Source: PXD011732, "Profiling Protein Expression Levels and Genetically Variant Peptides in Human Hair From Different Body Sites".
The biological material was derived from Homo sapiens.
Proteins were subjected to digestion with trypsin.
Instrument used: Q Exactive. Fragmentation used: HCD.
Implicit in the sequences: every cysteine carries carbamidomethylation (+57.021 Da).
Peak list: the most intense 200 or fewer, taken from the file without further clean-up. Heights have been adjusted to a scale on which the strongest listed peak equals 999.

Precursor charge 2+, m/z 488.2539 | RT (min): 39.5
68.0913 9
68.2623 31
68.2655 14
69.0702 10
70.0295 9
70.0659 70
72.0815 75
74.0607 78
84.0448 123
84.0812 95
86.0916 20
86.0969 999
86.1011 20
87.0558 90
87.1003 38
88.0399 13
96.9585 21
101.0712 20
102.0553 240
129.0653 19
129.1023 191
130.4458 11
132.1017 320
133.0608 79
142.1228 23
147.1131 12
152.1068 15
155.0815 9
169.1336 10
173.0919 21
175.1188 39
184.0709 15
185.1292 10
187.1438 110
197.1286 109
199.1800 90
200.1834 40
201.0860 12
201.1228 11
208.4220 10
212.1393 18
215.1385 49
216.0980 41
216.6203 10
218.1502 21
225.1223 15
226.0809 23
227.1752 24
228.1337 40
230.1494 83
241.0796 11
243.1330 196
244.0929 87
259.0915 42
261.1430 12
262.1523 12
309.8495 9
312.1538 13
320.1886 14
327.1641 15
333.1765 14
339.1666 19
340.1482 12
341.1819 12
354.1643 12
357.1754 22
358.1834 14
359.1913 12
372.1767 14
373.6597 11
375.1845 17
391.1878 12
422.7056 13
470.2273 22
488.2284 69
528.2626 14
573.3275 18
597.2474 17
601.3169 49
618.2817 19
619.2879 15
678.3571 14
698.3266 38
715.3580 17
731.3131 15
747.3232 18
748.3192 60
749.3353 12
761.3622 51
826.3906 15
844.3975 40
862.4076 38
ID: TKEEINEL, 95%
Modified residues: none | Monoisotopic mass: 974.4920 Da | Explained intensity: 62% | Bonds covered: 5 of 7 | Precursor neutral mass: 974.493 Da
Explained peaks:
m/z 132.1017: y1
m/z 261.1430: y2
m/z 375.1845: y3
m/z 230.1494: b2
m/z 359.1913: b3
m/z 601.3169: b5
m/z 715.3580: b6
m/z 358.1834: b6^2
m/z 844.3975: b7
m/z 422.7056: b7^2
m/z 243.1330: y2-H2O
m/z 357.1754: y3-H2O
m/z 212.1393: b2-H2O
m/z 341.1819: b3-H2O
m/z 470.2273: b4-H2O
m/z 698.3266: b6-NH3
m/z 826.3906: b7-H2O
m/z 74.0607: a1
m/z 216.0980: int. NE-CO
m/z 226.0809: int. NE-H2O
m/z 228.1337: int. IN
m/z 241.0796: int. EE-H2O
m/z 244.0929: int. NE
m/z 259.0915: int. EE
m/z 354.1643: int. EEI-H2O
m/z 372.1767: int. EEI
m/z 84.0448: Imm-E-H2O
m/z 84.0812: Imm-K-NH3
m/z 86.0969: Imm-L/I
m/z 87.0558: Imm-N
m/z 102.0553: Imm-E
m/z 87.1003: Imm-L/I+i